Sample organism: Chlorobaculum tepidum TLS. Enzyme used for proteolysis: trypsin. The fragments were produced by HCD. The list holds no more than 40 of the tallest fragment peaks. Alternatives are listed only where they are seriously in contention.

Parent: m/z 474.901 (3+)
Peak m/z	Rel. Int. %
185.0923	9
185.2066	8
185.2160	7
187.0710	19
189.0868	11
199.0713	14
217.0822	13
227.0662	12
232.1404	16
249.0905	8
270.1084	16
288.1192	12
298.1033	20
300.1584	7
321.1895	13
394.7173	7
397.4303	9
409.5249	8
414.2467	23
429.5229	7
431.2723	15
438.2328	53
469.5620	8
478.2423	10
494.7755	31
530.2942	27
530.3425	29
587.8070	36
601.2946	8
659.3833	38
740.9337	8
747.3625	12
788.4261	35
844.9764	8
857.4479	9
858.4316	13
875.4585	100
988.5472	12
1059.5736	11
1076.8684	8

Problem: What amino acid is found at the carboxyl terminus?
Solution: It is lysine (K).

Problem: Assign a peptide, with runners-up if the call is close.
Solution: {"M(ox)TDALSEEVRQK": "99%"}

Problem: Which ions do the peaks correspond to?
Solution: 431.2723 y3 +RQK, 530.3425 y4 +V, 659.3833 y5 +E, 788.4261 y6 +E, 394.7173 y6^2, 875.4585 y7 +S, 438.2328 y7^2, 988.5472 y8 +L, 494.7755 y8^2, 1059.5736 y9 +A, 530.2942 y9^2, 587.8070 y10^2 +D, 249.0905 b2 +M(ox)T, 414.2467 y3-NH3, 321.1895 y5-H2O^2, 857.4479 y7-H2O, 858.4316 y7-NH3, 185.0923 b2-CH4SO, 187.0710 internal-DA, 189.0868 internal-TD-CO, 199.0713 internal-TD-H2O, 217.0822 internal-TD, 270.1084 internal-TDA-H2O, 288.1192 internal-TDA

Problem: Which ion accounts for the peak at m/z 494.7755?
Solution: m/z 494.7755, ion y8^2, the last 8 residues (LSEEVRQK), charge 2+.

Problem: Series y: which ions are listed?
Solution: y3, y4, y5, y6, y7, y8, y9 and y10.

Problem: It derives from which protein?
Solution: 3-oxoacyl-[acyl-carrier-protein] reductase (fabG, Q8KAP0), residues 190 to 201.